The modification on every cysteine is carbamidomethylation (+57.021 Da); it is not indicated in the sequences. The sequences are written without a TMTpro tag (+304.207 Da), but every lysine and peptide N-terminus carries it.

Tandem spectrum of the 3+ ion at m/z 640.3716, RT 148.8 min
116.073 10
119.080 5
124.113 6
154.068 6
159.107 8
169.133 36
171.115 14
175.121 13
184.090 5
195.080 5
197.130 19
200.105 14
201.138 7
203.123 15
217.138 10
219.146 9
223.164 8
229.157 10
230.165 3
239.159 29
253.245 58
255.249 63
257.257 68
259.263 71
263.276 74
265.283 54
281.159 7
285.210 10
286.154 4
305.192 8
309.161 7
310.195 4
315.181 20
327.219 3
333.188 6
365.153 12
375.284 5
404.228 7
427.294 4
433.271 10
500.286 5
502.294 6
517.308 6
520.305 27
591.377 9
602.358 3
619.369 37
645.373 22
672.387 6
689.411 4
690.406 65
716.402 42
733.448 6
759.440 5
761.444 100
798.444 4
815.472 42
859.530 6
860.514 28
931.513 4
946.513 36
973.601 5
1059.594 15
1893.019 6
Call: QSVAAVLMVAQLTQR
Est. probability: 0.99
PTMs: only the fixed ones | Chemical formula: C77[13C]7H148N22[15N]2O24S | Calculated mass: 1918.0995 Da | Mass error: -3.4 ppm | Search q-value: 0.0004 | Measured neutral mass: 1918.093 Da | Order taken from the database: T13-Q14
Peaks accounted for:
- y_1, 175.121
- y_2-NH3, 286.154
- y_3, 404.228
- b_1, 433.271
- y_4-NH3, 500.286
- b_2-H2O, 502.294
- y_4, 517.308
- b_2, 520.305
- a_3, 591.377
- b_3, 619.369
- y_5, 645.373
- b_4, 690.406
- y_6, 716.402
- a_5, 733.448
- b_5, 761.444
- y_7-NH3, 798.444
- y_7, 815.472
- b_6, 860.514
- y_8, 946.513
- b_7, 973.601
- y_9, 1059.594

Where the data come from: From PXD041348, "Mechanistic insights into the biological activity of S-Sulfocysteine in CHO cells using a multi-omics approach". Sample organism: Cricetulus griseus. Recorded for this sample: run type: fraction series; strain: CHO-K1 GS; material: cells; extract: tryptic peptides, high pH reversed-phase fraction; fraction: fraction 4. Digest: trypsin. Instrument | timsTOF Pro.